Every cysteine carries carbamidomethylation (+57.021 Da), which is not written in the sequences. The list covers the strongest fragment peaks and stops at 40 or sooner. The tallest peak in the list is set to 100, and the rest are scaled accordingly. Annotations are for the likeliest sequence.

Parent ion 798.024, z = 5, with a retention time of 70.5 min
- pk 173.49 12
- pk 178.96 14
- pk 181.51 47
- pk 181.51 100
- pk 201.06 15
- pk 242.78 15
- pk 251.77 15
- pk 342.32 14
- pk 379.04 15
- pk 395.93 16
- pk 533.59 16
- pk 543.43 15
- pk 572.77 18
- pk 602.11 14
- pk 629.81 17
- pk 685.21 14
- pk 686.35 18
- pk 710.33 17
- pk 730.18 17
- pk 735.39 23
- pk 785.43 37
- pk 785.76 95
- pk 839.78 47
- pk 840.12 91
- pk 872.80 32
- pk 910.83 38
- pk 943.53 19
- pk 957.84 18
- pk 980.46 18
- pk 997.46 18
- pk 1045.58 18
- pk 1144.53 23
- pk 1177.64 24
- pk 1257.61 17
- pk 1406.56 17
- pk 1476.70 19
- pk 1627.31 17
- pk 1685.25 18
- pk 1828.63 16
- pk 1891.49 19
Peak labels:
943.53 → y8
1177.64 → y20^2
785.43 → y20^3
839.78 → y21^3
872.80 → y22^3
997.46 → b10
1144.53 → b11
572.77 → b11^2
1257.61 → b12
735.39 → b14^2
785.76 → y20^3 M+1
840.12 → y21^3 M+1
Candidates: {"HSSVEGEITGFLLVYPLCYIHVIEGKTPQLM[Oxidation]AVLR": "60%"}
Precursor neutral mass: 3985.084 Da

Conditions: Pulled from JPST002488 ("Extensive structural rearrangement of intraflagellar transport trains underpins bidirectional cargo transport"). The specimen is from Chlamydomonas reinhardtii. Experimental condition: strain: CC-4422 (dhc1b-3, mt+); genotype: dhc1b-3 temperature-sensitive dynein-2 heavy chain mutant; material: cilia; treatment: 34 °C for 10 hours, in situ DSSO cross-linking; medium: Tris-acetate-phosphate (TAP); extract: DSSO cross-linked peptides, size exclusion chromatography fraction; fraction: SEC A3. The sample was digested using trypsin. Spectrometer: Orbitrap Eclipse.